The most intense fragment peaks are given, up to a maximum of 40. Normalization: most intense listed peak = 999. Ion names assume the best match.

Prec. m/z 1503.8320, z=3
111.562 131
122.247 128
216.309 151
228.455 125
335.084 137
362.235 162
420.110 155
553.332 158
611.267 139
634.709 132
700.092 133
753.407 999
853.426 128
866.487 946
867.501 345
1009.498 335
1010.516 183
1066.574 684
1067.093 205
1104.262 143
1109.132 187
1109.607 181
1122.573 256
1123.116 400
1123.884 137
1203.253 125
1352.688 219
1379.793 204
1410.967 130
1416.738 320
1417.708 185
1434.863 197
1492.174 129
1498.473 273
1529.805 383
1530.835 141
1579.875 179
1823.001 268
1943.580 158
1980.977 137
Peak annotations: y9 = 1009.50, y10 = 1122.57, y12 = 1416.74, y13 = 1529.81, y33²⁺ = 1943.58, b2 = 553.33, b4 = 753.41, b5 = 866.49, b14²⁺ = 1066.57, b15²⁺ = 1123.12
Call: (+304.21)-TFAEIPNGFAAFK(+304.21)EIPAGGLVQLLFFIGVLESSVM(+31.99)R, 35%
Precursor neutral mass: 4508.474 Da

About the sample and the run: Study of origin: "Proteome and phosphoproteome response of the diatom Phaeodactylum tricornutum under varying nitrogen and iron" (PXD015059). Species of origin: Phaeodactylum tricornutum. Sample details: material: cells. The protease here was trypsin. The instrument was LTQ Orbitrap Velos.